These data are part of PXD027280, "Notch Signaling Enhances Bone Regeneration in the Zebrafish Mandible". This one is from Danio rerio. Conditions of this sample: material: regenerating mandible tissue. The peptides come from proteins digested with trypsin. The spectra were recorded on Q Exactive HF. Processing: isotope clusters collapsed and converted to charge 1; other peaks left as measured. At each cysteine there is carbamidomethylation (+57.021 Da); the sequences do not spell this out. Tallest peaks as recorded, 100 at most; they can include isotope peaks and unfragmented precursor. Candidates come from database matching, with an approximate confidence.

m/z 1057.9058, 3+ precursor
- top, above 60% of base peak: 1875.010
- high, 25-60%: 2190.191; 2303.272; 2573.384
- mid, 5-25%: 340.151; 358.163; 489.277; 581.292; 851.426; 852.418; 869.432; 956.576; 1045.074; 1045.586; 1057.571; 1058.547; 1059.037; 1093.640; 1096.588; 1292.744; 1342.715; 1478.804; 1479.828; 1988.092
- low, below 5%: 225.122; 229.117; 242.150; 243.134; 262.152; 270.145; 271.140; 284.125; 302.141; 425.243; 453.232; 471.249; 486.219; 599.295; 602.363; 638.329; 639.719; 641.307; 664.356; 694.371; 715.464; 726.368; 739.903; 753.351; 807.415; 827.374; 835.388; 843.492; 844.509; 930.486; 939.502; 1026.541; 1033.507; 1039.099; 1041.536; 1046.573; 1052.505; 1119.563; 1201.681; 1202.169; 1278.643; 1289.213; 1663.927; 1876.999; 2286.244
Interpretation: ELDLQGNVLTTLPDAIGEAQHLQIINISR
Assignment confidence: 99%
Modifications: none; Elemental formula: C138H231N39O46; Mass error: +0.6 ppm; Share of listed intensity explained: 71%; Source protein: Leucine-rich repeat-containing protein 20 isoform X1 (lrrc20, A0A8M9QMF3); Precursor neutral mass: 3170.696 Da; Stretches of unproven order: E1-L2, G6-N7, P13-I16, G17-E18, A19-Q20, Q23-I24, N26-I27, S28-R29
Ions assigned: y_2 (262.152) | y_4 (489.277) | y_5 (602.363) | y_7 (843.492) | y_8 (956.576) | y_9 (1093.640) | y_11 (1292.744) | y_13 (1478.804) | y_13²⁺ (739.903) | y_17 (1875.010) | y_18 (1988.092) | y_19²⁺ (1045.074) | y_20 (2190.191) | y_21 (2303.272) | y_22²⁺ (1201.681) | y_24 (2573.384) | b_2 (243.134) | b_3 (358.163) | b_4 (471.249) | b_5 (599.295) | b_8 (869.432) | y_21-NH3 (2286.244) | y_25-NH3²⁺ (1342.715) | b_2-H2O (225.122) | b_3-H2O (340.151) | b_4-H2O (453.232) | b_5-H2O (581.292) | b_7-NH3 (753.351) | b_8-H2O (851.426) | b_8-NH3 (852.418) | int LD (229.117) | int LQ (242.150) | int GNV (271.140) | int PDA (284.125)